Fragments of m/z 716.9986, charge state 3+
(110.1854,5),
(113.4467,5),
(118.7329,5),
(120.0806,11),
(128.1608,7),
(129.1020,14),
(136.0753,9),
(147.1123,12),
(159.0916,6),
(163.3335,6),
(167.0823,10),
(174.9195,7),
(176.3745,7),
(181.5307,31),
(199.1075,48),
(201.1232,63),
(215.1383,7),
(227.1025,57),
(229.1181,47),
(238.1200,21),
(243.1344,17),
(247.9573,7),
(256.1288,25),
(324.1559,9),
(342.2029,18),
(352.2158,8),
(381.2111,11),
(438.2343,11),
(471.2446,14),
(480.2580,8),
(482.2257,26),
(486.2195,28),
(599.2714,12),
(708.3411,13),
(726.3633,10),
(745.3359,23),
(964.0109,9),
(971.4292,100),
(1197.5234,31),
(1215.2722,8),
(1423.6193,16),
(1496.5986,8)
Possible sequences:
  DILEPSAPEPEPEC(cam)FGSFK (secure)
PTMs: carbamidomethylation on C14
Calculated monoisotopic mass: 2147.9721 Da
Intensity explained: 80%
Bond coverage: 10 of 18
Protein's organism: Mus musculus
Assigned peaks: y1 = 147.1123; y3 = 381.2111; y4 = 438.2343; y6 = 745.3359; y8 = 971.4292; y8 2+ = 486.2195; y10 = 1197.5234; y10 2+ = 599.2714; y12 = 1423.6193; b2 = 229.1181; b3 = 342.2029; b4 = 471.2446; b7 = 726.3633; y1-H2O = 129.1020; a2 = 201.1232; int EP-CO = 199.1075; int LE-CO = 215.1383; int EP = 227.1025; int PSA-H2O = 238.1200; int LE = 243.1344; int PSA = 256.1288; int PEP = 324.1559; int PSAPE = 482.2257; Imm-F = 120.0806

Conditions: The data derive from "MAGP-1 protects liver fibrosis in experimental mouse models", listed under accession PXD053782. Biological source: Mus musculus. The sample: material: liver extracellular matrix scaffold; genotype: wild type (Mfap2+/+ littermate); treatment: carbon tetrachloride (CCl4) injection; time: 8 weeks of CCl4; extract: decellularized insoluble matrix, in-solution digest. Protease: trypsin. Acquisition details: instrument LTQ Orbitrap Elite, fragmentation HCD.